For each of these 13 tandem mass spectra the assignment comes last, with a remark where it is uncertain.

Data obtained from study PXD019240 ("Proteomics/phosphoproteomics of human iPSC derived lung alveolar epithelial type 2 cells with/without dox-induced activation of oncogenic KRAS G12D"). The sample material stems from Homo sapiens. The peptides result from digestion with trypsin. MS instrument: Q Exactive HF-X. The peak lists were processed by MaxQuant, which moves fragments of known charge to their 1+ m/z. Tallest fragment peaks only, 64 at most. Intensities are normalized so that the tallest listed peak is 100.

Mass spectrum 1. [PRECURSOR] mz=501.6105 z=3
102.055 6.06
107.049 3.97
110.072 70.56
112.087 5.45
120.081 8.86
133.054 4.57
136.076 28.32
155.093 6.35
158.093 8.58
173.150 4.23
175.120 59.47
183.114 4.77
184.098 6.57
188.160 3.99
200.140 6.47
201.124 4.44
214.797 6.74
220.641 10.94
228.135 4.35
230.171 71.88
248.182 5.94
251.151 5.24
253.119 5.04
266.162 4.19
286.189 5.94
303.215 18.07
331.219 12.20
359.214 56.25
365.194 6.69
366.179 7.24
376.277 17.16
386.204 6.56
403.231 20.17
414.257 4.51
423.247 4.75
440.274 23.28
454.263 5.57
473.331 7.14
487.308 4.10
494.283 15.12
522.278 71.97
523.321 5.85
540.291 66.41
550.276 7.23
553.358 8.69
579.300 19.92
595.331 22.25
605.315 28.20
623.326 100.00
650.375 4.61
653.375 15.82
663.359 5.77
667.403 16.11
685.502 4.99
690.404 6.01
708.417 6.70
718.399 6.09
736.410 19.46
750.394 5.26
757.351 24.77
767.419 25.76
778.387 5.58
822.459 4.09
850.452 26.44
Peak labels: 102.055 (Imm-E), 110.072 (Imm-H), 112.087 (Imm-R-NH3), 136.076 (Imm-Y), 158.093 (y1-NH3), 175.120 (y1), 200.140 (int(IN-CO)), 228.135 (int(IN)), 230.171 (cleaved tag), 251.151 (int(IH)), 331.219 (a1), 359.214 (b1), 365.194 (int(NIH)), 366.179 (int(HK[Succinyl])), 386.204 (y2-NH3), 403.231 (y2), 494.283 (a2), 522.278 (b2), 540.291 (y3), 595.331 (a3), 605.315 (b3-H2O), 623.326 (b3), 653.375 (y4), 708.417 (a4), 718.399 (b4-H2O), 736.410 (b4), 750.394 (y5-NH3), 767.419 (y5), 822.459 (a5), 850.452 (b5)
Call: [TMT6plex]-EYTINIHK[Succinyl]R - 0.70

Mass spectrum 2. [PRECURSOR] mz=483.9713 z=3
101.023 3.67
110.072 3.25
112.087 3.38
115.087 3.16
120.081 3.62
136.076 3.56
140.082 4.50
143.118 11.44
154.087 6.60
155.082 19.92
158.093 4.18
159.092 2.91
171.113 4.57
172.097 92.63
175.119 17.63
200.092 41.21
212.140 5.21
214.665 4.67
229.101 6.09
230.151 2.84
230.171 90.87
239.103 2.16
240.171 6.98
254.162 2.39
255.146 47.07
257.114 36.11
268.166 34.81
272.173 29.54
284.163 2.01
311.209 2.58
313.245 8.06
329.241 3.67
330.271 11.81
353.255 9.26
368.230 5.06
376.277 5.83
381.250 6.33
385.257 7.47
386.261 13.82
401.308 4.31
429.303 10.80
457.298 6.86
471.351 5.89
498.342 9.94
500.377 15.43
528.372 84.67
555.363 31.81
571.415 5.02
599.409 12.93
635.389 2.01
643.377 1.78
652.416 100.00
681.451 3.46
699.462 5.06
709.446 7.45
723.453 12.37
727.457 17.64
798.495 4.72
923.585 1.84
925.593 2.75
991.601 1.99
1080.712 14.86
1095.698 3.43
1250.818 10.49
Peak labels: 112.087 (Imm-R-NH3), 158.093 (y1-NH3), 175.119 (y1), 230.171 (cleaved tag), 254.162 (y2-H2O), 255.146 (y2-NH3), 268.166 (int(PGI)), 272.173 (y2), 329.241 (b1), 368.230 (y3-NH3), 381.250 (int(PGII)), 385.257 (y3), 386.261 (b2), 471.351 (a3), 498.342 (y4), 555.363 (y5), 635.389 (y6-NH3), 652.416 (y6), 699.462 (a4), 709.446 (b4-H2O), 723.453 (y7), 727.457 (b4), 798.495 (b5)
Call: [TMT6plex]-VGLK[Succinyl]APGIIPR - 0.90
Mods: a TMT 6/10/11-plex tag on the N-terminus and succinylation on K4 | From protein: ATP synthase F(1) complex subunit alpha, mitochondrial (ATP5F1A, P25705) | Taxon: Homo sapiens

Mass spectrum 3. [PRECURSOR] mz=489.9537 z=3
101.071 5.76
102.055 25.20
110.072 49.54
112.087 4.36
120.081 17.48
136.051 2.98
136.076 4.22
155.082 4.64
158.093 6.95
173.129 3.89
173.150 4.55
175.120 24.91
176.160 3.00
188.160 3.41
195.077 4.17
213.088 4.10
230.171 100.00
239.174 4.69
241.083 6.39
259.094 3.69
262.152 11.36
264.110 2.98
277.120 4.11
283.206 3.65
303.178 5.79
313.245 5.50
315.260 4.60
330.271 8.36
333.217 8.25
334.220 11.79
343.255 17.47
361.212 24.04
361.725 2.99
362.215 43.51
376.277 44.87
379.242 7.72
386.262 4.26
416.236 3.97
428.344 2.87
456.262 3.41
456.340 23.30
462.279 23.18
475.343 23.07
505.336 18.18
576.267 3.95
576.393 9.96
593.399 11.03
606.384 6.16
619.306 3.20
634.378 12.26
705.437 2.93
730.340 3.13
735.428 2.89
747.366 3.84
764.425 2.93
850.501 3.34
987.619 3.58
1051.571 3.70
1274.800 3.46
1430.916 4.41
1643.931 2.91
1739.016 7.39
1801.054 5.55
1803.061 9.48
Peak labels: 102.055 (Imm-E), 120.081 (Imm-F), 230.171 (cleaved tag), 330.271 (a1), 376.277 (y1), 475.343 (y2), 505.336 (b2), 576.393 (y3), 606.384 (a3), 634.378 (b3), 705.437 (y4)
Call: K[TMT6plex]FEEETVK[TMT6plex] - 0.90
Mods: a TMT 6/10/11-plex tag on K1 and a TMT 6/10/11-plex tag on K8 | From protein: Eukaryotic translation initiation factor 5B (EIF5B, O60841) | Taxon: Homo sapiens

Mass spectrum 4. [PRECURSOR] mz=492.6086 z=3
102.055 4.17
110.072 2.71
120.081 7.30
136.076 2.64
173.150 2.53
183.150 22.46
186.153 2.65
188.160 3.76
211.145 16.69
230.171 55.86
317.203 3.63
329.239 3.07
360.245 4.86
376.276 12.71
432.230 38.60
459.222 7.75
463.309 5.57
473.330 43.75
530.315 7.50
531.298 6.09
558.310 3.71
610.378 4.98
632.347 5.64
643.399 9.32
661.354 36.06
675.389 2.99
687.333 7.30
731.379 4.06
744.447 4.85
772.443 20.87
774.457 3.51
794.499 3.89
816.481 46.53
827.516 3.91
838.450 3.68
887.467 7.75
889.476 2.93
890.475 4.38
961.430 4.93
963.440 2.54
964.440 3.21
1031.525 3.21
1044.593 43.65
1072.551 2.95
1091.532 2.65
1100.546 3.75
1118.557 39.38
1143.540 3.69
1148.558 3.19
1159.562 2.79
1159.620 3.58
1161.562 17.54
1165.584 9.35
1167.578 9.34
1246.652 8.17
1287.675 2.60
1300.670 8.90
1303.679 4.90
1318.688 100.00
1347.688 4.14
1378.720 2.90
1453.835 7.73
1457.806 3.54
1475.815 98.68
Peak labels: 120.081 (Imm-F), 230.171 (cleaved tag), 317.203 (b1), 376.276 (y1), 432.230 (b2), 463.309 (y2), 531.298 (b3), 610.378 (y3), 794.499 (y5), 1044.593 (y7), 1072.551 (a8), 1100.546 (b8), 1159.620 (y8), 1475.815 (precursor)
Call: [TMT6plex]-SDVEAIFSK[TMT6plex] and a sodium ion in place of a proton (+21.982 Da), position not fixed by the fragments - 0.90

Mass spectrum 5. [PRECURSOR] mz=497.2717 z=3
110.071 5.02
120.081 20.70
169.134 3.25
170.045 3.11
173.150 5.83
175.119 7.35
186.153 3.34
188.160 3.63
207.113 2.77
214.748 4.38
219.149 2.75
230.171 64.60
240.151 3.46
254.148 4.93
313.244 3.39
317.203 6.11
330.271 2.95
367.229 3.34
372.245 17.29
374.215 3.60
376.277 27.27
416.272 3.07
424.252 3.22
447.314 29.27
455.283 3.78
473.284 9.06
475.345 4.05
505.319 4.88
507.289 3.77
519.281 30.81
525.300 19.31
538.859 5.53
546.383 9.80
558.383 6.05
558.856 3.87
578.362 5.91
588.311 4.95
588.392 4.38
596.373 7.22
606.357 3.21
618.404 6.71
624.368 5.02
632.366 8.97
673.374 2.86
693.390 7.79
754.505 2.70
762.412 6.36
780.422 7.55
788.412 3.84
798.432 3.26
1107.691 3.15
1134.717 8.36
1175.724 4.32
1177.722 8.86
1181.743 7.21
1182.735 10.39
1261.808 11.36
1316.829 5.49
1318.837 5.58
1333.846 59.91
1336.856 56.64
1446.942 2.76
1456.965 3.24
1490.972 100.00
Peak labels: 175.119 (y1), 230.171 (cleaved tag), 372.245 (b2), 374.215 (y3), 455.283 (b3-CH4SO), 473.284 (y4), 519.281 (b3), 588.311 (y5), 632.366 (b4)
Call: [TMT6plex]-AAM[Oxidation]LAAQDVAQR - 0.80

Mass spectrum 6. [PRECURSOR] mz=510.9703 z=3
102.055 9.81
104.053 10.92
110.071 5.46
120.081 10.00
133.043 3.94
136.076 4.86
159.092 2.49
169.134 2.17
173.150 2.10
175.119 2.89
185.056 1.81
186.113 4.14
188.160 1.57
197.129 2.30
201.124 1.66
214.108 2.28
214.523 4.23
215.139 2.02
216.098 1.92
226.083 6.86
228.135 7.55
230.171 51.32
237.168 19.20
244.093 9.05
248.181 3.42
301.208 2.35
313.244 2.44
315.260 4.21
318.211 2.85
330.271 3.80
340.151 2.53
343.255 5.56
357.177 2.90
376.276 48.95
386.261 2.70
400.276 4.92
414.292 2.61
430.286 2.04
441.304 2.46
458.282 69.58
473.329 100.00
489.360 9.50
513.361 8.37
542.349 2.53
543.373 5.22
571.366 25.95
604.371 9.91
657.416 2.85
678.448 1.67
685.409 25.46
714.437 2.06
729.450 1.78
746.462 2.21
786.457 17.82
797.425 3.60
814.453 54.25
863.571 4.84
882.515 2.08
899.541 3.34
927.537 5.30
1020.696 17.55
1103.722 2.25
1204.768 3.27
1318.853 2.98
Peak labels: 102.055 (Imm-E), 104.053 (Imm-M), 216.098 (int(NE-CO)), 226.083 (int(NE-H2O)), 228.135 (int(IN)), 230.171 (cleaved tag), 237.168 (y2 2+), 244.093 (int(NE)), 357.177 (int(INE)), 376.276 (y1), 430.286 (a1), 458.282 (b1), 473.329 (y2), 543.373 (a2), 571.366 (b2), 604.371 (y3), 657.416 (a3), 685.409 (b3), 786.457 (a4), 797.425 (b4-NH3), 814.453 (b4), 899.541 (a5), 927.537 (b5)
Call: [TMT6plex]-K[Succinyl]INELMPK[TMT6plex] - 0.90
Mods: a TMT 6/10/11-plex tag on the N-terminus, succinylation on K1 and a TMT 6/10/11-plex tag on K8 | From protein: Mesencephalic astrocyte-derived neurotrophic factor (MANF, P55145) | Taxon: Homo sapiens

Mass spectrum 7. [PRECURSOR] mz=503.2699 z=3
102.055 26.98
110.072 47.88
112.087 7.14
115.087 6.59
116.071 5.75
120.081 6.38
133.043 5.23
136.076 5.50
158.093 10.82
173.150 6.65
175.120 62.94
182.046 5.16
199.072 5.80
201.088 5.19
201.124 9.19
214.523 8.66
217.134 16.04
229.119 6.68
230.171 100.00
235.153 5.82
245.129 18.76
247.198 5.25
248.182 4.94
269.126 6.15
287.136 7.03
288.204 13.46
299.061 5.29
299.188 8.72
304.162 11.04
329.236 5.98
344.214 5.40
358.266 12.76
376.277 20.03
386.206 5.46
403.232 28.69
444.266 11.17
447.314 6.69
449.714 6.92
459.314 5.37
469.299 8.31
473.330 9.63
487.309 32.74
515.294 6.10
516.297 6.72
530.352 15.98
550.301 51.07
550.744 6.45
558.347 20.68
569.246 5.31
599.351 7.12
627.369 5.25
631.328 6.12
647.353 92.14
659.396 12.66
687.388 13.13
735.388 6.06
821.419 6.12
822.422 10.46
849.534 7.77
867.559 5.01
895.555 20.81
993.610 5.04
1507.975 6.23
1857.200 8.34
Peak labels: 102.055 (Imm-E), 112.087 (Imm-R-NH3), 120.081 (Imm-F), 158.093 (y1-NH3), 175.120 (y1), 201.088 (int(EA)), 201.124 (int(VE-CO)), 217.134 (int(PF-CO)), 229.119 (int(VE)), 230.171 (cleaved tag), 235.153 (b2-H2O 2+), 245.129 (int(PF)), 287.136 (y2-NH3), 304.162 (y2), 358.266 (b1), 386.206 (y3-NH3), 403.232 (y3), 459.314 (a2), 469.299 (b2-H2O), 487.309 (b2), 530.352 (a3), 550.301 (y4), 558.347 (b3), 647.353 (y5), 659.396 (a4), 687.388 (b4), 821.419 (y7)
Call: [TMT6plex]-KEAESSPFVER - 0.65; alternatively K[TMT6plex]EAESSPFVER - 0.35
The peaks do not settle the modification site.
From protein: Endoplasmin (HSP90B1, P14625) | Taxon: Homo sapiens

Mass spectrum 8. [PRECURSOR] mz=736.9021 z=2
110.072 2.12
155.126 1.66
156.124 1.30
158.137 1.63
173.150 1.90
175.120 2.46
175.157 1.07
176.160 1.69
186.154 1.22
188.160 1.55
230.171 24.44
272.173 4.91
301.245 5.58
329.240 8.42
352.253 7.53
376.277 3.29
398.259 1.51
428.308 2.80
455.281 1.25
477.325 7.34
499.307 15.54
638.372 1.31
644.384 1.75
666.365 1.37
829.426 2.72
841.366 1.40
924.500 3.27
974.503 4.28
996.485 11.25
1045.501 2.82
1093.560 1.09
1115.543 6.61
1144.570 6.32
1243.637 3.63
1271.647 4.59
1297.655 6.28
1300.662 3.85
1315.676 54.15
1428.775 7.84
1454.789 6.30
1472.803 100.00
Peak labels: 230.171 (cleaved tag), 301.245 (a1), 329.240 (b1), 376.277 (y1), 428.308 (b2), 477.325 (y2), 644.384 (b4), 829.426 (y5), 996.485 (b7), 1045.501 (y7), 1144.570 (y8), 1472.803 (precursor)
Call: [TMT6plex]-VVSETNDTK[TMT6plex] with a sodium ion in place of a proton (+21.982 Da) (unlocalised) - 0.90
From protein: Keratin, type I cytoskeletal 18 (KRT18, P05783) | Taxon: Homo sapiens

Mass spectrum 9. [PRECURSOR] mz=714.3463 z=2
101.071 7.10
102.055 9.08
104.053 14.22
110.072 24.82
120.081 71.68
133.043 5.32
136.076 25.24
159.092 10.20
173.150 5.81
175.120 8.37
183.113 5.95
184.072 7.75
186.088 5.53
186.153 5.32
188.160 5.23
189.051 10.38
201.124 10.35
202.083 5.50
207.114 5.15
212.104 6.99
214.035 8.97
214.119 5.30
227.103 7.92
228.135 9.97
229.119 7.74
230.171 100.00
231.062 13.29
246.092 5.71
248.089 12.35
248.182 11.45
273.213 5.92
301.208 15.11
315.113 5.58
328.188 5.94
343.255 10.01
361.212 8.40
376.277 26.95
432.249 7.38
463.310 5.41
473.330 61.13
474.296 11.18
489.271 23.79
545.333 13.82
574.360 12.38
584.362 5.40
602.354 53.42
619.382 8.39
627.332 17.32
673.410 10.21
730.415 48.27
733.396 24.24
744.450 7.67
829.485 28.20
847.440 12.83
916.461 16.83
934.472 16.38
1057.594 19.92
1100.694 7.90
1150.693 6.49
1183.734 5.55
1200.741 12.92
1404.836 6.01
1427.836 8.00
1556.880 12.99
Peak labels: 104.053 (Imm-M), 120.081 (Imm-F), 230.171 (cleaved tag), 231.062 (y2-NH3), 248.089 (y2), 273.213 (a1), 301.208 (b1), 432.249 (b2), 489.271 (b3), 574.360 (a4), 602.354 (b4), 733.396 (b5), 847.440 (b6), 916.461 (b7-H2O), 934.472 (b7)
Call: [TMT6plex]-AMGIMNSFVND - 0.99
Mods: a TMT 6/10/11-plex tag on the N-terminus

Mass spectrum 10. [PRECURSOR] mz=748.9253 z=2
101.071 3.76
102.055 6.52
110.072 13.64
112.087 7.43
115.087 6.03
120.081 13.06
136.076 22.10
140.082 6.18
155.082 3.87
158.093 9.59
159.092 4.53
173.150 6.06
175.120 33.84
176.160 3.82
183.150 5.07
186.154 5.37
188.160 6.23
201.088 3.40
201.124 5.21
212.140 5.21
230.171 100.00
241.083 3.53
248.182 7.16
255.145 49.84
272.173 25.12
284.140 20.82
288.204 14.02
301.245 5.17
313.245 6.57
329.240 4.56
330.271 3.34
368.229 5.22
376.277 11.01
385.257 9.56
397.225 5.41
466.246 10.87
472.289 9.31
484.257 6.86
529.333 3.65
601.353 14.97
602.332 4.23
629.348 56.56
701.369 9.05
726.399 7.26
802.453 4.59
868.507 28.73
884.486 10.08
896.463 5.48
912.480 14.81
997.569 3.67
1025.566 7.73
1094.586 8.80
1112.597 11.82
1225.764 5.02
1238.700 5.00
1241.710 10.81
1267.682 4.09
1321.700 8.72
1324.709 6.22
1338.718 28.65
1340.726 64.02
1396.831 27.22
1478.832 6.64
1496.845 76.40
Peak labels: 112.087 (Imm-R-NH3), 158.093 (y1-NH3), 159.092 (Imm-W), 175.120 (y1), 230.171 (cleaved tag), 255.145 (y2-NH3), 272.173 (y2), 368.229 (y3-NH3), 385.257 (y3), 397.225 (int(PWI)), 472.289 (y4), 484.257 (int(PWIS)), 601.353 (a3), 629.348 (b3), 726.399 (b4), 868.507 (y7), 884.486 (a5), 912.480 (b5), 997.569 (a6), 1025.566 (b6), 1094.586 (b7-H2O), 1112.597 (b7), 1496.845 (precursor)
Call: [TMT6plex]-GNK[Succinyl]PWISLPR - 0.90
Mods: a TMT 6/10/11-plex tag on the N-terminus and succinylation on K3

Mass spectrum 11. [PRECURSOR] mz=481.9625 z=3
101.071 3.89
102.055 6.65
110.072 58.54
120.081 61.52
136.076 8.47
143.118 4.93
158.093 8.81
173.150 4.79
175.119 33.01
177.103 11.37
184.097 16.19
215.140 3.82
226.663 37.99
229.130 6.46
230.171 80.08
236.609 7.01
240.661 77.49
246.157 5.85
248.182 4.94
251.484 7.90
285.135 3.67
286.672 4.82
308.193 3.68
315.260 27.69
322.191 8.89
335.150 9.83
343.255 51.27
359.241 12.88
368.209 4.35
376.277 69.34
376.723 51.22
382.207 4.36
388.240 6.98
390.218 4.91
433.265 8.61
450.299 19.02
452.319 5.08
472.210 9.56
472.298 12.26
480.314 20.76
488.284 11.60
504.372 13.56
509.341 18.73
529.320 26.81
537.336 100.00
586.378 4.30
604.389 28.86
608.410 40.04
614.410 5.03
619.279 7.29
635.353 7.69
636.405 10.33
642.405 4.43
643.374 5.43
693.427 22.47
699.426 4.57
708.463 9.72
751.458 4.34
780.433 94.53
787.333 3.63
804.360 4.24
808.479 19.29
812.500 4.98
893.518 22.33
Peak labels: 110.072 (Imm-H), 120.081 (Imm-F), 230.171 (cleaved tag), 240.661 (b2 2+), 315.260 (a1), 343.255 (b1), 376.277 (y1), 452.319 (a2), 480.314 (b2), 509.341 (a3), 537.336 (b3), 586.378 (y2-H2O), 604.389 (y2), 608.410 (a4), 636.405 (b4), 693.427 (b5), 751.458 (y3), 808.479 (y4)
Call: [TMT6plex]-IHGVGFK[Succinyl]K[TMT6plex] - 0.90
Mods: a TMT 6/10/11-plex tag on the N-terminus, succinylation on K7 and a TMT 6/10/11-plex tag on K8 | From protein: Large ribosomal subunit protein eL31 (RPL31, P62899) | Taxon: Homo sapiens

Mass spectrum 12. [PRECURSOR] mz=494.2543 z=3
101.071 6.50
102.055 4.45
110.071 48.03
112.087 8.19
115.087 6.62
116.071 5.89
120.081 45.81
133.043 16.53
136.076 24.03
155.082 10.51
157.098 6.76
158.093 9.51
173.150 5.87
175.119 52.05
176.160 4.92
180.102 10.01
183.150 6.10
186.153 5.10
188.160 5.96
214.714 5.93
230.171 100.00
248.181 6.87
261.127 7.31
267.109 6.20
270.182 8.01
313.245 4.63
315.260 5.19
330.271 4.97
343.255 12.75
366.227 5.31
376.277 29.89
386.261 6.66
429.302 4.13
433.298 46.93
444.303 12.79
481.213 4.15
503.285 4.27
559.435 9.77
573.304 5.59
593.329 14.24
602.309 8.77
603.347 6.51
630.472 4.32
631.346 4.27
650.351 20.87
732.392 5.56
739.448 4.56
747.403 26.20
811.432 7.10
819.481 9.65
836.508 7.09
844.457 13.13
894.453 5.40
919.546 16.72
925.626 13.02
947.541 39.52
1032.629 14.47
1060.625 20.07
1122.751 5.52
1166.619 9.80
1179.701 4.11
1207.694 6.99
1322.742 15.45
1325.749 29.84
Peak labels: 133.043 (Imm-C(cam)), 136.076 (Imm-Y), 157.098 (b2), 230.171 (cleaved tag), 270.182 (b3), 376.277 (y1), 433.298 (y2), 481.213 (int(LM[Oxidation]YG)), 573.304 (b6-CH4SO), 593.329 (y3), 650.351 (y4), 747.403 (y5), 844.457 (y6)
Call: GVLM[Oxidation]YGPPGC[Carbamidomethyl]GK[TMT6plex] - 0.95
Mods: oxidation on M4, carbamidomethylation on C10 and a TMT 6/10/11-plex tag on K12 | From protein: 26S proteasome regulatory subunit 6B (PSMC4, P43686) | Taxon: Homo sapiens

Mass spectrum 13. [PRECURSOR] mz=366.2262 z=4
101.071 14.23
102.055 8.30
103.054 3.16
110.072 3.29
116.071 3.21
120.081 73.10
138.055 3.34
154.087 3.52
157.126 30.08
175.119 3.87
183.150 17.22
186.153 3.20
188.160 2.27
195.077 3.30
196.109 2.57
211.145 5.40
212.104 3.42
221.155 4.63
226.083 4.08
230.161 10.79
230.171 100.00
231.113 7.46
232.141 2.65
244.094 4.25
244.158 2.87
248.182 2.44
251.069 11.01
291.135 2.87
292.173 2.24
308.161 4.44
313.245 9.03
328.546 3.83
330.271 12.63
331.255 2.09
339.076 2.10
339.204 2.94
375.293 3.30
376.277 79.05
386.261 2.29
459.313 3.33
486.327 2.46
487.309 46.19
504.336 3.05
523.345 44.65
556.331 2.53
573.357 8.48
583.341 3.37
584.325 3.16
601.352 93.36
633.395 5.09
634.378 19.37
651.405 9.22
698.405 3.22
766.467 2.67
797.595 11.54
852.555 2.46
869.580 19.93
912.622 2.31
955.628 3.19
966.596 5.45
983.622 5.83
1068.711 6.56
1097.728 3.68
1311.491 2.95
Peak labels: 101.071 (Imm-Q), 102.055 (Imm-E), 120.081 (Imm-F), 183.150 (int(PL-CO)), 211.145 (int(PL)), 212.104 (int(NP)), 226.083 (int(EN-H2O)), 230.171 (cleaved tag), 244.094 (int(EN)), 244.158 (b2 2+), 292.173 (b3-H2O 2+), 330.271 (a1), 339.204 (int(PLQ)), 376.277 (y1), 459.313 (a2), 487.309 (b2), 523.345 (y2), 573.357 (a3), 583.341 (b3-H2O), 584.325 (b3-NH3), 601.352 (b3), 633.395 (y3-H2O), 634.378 (y3-NH3), 651.405 (y3), 698.405 (b4)
Call: K[TMT6plex]ENPLQFK[TMT6plex] - 0.90
Mods: a TMT 6/10/11-plex tag on K1 and a TMT 6/10/11-plex tag on K8